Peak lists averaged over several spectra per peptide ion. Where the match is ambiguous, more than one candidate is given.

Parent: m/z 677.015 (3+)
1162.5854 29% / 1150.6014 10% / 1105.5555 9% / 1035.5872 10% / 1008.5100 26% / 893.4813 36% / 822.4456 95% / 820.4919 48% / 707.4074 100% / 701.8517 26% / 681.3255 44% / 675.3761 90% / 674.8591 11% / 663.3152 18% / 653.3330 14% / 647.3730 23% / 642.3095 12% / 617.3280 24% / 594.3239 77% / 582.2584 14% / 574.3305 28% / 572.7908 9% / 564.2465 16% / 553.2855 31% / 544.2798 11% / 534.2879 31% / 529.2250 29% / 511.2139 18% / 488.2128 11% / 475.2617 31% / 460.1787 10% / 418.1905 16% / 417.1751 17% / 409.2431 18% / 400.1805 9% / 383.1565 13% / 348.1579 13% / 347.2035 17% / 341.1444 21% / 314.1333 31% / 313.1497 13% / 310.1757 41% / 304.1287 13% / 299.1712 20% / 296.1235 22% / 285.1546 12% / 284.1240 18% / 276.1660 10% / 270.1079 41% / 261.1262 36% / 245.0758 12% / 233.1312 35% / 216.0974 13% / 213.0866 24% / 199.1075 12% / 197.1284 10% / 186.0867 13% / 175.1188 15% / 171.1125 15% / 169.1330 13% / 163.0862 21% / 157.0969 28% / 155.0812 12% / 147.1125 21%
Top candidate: M[+15.9949]LSSFVPTDSQIIGQVYK
Posterior probability: 0.99
Matched intensity: 45% | Protein: Uncharacterized protein YjeI (yjeI, P0AF70) | Protein positions: 97-114 | Protein's organism: Escherichia coli | Residues whose order the peaks leave open: M1-L2, S4-F5, P7-T8, S10-Q11, G14-Q15
Interpreted peaks: 147.1125 -> y(1), 310.1757 -> y(2), 409.2431 -> y(3), 594.3239 -> y(5), 707.4074 -> y(6), 820.4919 -> y(7), 1035.5872 -> y(9), 1150.6014 -> y(10), 674.8591 -> y(12)(2+), 261.1262 -> b(2), 348.1579 -> b(3), 582.2584 -> b(5), 681.3255 -> b(6), 617.3280 -> y(11)-H2O(2+), 197.1284 -> b(2)-CH4SO, 417.1751 -> b(4)-H2O, 564.2465 -> b(5)-H2O, 663.3152 -> b(6)-H2O, 233.1312 -> a(2), 653.3330 -> a(6), 285.1546 -> internal GQV, 296.1235 -> internal PTD-H2O, 299.1712 -> internal IGQ, 314.1333 -> internal PTD, 529.2250 -> internal PTDSQ, 642.3095 -> internal PTDSQI

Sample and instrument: Organism of origin: Escherichia coli. Ion dissociation was performed by HCD.